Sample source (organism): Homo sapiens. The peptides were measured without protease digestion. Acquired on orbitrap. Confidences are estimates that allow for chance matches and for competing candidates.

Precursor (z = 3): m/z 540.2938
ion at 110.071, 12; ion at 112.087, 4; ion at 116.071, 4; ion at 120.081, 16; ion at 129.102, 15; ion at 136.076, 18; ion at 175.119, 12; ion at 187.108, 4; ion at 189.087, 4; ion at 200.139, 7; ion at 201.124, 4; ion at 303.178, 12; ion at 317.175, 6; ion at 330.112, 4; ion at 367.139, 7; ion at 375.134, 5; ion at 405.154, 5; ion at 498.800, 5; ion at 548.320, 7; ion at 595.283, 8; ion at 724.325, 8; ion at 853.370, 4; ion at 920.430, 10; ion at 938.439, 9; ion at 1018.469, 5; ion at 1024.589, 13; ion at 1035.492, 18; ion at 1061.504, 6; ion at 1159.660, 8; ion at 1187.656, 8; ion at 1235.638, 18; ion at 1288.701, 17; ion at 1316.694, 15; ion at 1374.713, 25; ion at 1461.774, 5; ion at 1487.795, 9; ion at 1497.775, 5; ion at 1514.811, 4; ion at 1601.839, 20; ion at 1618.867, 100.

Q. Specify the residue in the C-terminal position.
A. Arginine [R].

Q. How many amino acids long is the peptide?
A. Length: 12 residues.

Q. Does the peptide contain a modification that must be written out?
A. No modifications to list.

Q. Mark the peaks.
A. y1 +R (175.119); y2 +Q (303.178); y4 +YE (595.283); y5 +E (724.325); y6 +E (853.370); y9 +LRL (1235.638); b8 (1024.589); b9 +Y (1187.656); b10 +E (1316.694); y10-NH3 (1374.713); y11-NH3 (1487.795); a2 (200.139); a9 (1159.660); a10 (1288.701); p (1618.867); immonium R-NH3 (112.087); immonium Y (136.076)

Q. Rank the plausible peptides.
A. {"NIRLRLEEYEQR": "confident"}